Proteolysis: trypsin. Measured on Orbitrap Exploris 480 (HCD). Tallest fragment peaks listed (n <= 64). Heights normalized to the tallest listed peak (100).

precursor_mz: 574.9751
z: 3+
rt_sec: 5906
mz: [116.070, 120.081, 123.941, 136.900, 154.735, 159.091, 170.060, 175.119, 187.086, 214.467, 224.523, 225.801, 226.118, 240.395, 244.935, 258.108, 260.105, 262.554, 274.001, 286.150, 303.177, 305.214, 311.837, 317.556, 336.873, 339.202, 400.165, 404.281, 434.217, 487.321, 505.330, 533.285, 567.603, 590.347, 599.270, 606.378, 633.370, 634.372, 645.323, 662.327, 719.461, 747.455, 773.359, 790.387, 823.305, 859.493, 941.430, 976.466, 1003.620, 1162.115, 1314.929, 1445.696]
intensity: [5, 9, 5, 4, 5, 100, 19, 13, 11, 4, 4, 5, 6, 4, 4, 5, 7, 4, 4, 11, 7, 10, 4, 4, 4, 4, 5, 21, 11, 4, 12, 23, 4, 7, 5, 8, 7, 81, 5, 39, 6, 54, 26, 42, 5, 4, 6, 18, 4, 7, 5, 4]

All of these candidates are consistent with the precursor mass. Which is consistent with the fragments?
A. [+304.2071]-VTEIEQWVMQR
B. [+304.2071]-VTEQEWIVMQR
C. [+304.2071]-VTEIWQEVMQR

C ([+304.2071]-VTEIWQEVMQR).

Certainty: secure
Matched peaks:
175.119: y1
303.177: y2
434.217: y3
533.285: y4
662.327: y5
790.387: y6
976.466: y7
404.281: b1
505.330: b2
634.372: b3
747.455: b4
286.150: y2-NH3
773.359: y6-NH3
487.321: b2-H2O
606.378: a3
719.461: a4
258.108: int QE
260.105: int MQ
159.091: W immonium
305.214: whole tag